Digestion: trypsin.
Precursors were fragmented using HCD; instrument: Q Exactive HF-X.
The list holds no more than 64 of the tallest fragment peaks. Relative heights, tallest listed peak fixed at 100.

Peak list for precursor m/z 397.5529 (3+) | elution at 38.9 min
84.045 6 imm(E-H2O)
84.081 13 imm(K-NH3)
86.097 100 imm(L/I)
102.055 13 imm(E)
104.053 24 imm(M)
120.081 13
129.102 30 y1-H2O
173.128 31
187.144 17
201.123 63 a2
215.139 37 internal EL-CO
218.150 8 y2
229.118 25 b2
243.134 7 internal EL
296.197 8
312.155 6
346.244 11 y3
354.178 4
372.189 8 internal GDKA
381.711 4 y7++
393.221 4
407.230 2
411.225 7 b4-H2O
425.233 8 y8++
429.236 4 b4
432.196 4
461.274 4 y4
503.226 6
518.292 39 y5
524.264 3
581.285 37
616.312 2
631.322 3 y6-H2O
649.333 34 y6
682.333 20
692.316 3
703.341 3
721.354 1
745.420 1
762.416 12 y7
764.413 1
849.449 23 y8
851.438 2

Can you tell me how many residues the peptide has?
It contains 11 residues.

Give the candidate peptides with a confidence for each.
1. VELSLMGDKAK, confident

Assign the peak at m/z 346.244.
m/z 346.244, ion y3, the last 3 residues (KAK), charge 1+.

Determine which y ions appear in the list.
y2, y3, y4, y5, y6, y7 and y8.

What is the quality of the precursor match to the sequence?
From the calculated m/z, 397.5532, an error of -0.7 ppm follows.

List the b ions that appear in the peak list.
b2 and b4.